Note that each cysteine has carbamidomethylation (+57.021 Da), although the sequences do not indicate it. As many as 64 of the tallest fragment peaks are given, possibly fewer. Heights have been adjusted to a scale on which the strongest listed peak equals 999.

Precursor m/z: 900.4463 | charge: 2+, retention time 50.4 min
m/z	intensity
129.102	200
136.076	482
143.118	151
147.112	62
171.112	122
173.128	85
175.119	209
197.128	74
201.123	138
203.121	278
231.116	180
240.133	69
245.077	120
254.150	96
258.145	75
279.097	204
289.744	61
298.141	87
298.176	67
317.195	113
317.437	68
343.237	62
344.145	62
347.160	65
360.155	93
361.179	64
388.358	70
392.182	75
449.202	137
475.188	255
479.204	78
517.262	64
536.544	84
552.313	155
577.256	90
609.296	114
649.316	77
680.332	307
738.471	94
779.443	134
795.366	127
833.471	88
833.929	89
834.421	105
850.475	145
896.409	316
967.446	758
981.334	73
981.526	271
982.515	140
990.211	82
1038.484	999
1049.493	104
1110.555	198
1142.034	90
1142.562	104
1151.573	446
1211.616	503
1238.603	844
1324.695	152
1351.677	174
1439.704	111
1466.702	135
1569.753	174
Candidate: GLYDLSLAATDAYEAAR
Estimated probability: 99%
Monoisotopic mass: 1798.8737 Da; Mass error: +2.4 ppm; Intensity explained: 53%; Source protein: Cysteine desulfurase (sufS, E6MIJ8); Neutral mass: 1798.878 Da; Residues the ladder does not order: G1-L2, Y13-E14
Interpreted peaks: 136.076 Y immonium; 143.118 a2; 171.112 b2; 173.128 int(LS-28); 175.119 y1; 201.123 int(LS); 279.097 int(YD); 317.195 y3; 392.182 int(LYD); 449.202 b4; 609.296 y5; 649.316 b6; 680.332 y6; 795.366 y7; 896.409 y8; 967.446 y9; 1038.484 y10; 1151.573 y11; 1238.603 y12; 1351.677 y13; 1466.702 y14

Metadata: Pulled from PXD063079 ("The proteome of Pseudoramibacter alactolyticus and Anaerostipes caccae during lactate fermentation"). The study covers Anaerostipes caccae and Pseudoramibacter alactolyticus. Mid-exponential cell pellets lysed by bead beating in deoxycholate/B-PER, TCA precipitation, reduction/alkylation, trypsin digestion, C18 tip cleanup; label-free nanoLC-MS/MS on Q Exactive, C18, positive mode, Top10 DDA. Proteolysis: trypsin. Tandem mass spectra were obtained on Q Exactive by means of HCD fragmentation.